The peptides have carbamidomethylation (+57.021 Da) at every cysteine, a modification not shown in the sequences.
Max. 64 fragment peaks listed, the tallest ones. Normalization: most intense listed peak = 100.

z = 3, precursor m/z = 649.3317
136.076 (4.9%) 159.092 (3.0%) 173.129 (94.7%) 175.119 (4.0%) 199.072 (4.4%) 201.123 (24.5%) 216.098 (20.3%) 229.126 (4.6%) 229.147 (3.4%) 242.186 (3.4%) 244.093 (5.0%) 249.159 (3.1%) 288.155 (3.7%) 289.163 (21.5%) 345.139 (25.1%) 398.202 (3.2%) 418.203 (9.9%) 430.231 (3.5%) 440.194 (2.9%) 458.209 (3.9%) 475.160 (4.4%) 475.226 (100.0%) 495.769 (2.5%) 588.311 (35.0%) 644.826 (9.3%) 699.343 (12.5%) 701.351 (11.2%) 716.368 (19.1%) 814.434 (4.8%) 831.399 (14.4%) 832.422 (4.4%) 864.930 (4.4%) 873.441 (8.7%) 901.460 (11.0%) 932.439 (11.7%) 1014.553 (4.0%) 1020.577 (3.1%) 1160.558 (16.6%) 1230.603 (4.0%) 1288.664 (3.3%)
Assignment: SLSQEIKDLTDQLGEGGR
P(correct): 0.99
PTMs: none | Formula: C80H136N24O32 | Calculated mass: 1944.9752 Da | Backbone bonds with an ion: 13 of 17 | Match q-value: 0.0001 | Protein match: Myosin-4 (unc-54, P02566) | Protein positions: 1513-1530 | Order not fixed by the main ion series: S1-L2, Q4-I6
Explained peaks:
ion	m/z
y5	475.226
a2	173.129
y6	588.311
int. SQE	345.139
b2	201.123
y3	289.163
int. SQ	216.098
y7	716.368
y11	1160.558
y8	831.399
y7-NH3	699.343
y9	932.439
b8	901.460
y4	418.203
y12(2+)	644.826
y16(2+)	873.441
int. DQ	244.093
y16-NH3(2+)	864.930
b11	1230.603
b9	1014.553
y1	175.119
y9-NH3(2+)	458.209
b3	288.155
int. IK	242.186
y12	1288.664
b4-H2O	398.202

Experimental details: The biological source of the sample is Caenorhabditis elegans. Conditions of this sample: material: whole animals, neuronal proteins labelled by TurboID; genotype: pkc-1(nj3) loss of function; pan-neuronal TurboID; time: young adult; extract: streptavidin-enriched proteins, total peptides. The peptides come from proteins digested with trypsin. Mass spectrometer Q Exactive HF, fragmentation HCD.